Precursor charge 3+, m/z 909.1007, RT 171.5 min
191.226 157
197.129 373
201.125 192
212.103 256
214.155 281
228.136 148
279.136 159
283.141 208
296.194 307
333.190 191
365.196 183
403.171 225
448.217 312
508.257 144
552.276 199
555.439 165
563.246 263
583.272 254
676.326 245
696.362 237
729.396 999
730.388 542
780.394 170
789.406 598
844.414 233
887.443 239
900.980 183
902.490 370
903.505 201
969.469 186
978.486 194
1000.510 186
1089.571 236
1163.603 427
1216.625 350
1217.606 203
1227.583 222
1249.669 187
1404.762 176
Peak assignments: {"y3": 333.190, "y4": 448.217, "y5": 563.246, "y6": 676.326, "y7": 789.406, "y8": 902.490, "y11": 1216.625}
Best hit: YGPDTVTQFAGDAWGAWLLLDDASR (confidence 0.90)
Mods: none | Formula: C124H177N31O39 | Error: -0.6 ppm | Explained intensity: 22% | Backbone bonds with an ion: 7 of 24 | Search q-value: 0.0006 | Species: Cupriavidus metallidurans | Observed mass: 2724.280 Da | Residues the ladder does not order: Y1-W14, G15-W17, A23-R25

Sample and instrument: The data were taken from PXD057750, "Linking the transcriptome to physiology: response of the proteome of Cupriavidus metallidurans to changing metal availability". In terms of species, the sample is from Cupriavidus metallidurans CH34. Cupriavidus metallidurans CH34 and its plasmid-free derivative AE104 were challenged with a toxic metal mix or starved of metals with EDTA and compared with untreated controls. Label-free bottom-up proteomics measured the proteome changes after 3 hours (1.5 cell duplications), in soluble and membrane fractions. The sample: medium: Tris-buffered mineral salt medium with sodium gluconate. Digestion: trypsin. Mass spectrometer: Orbitrap Exploris 480. Fragmentation method: HCD.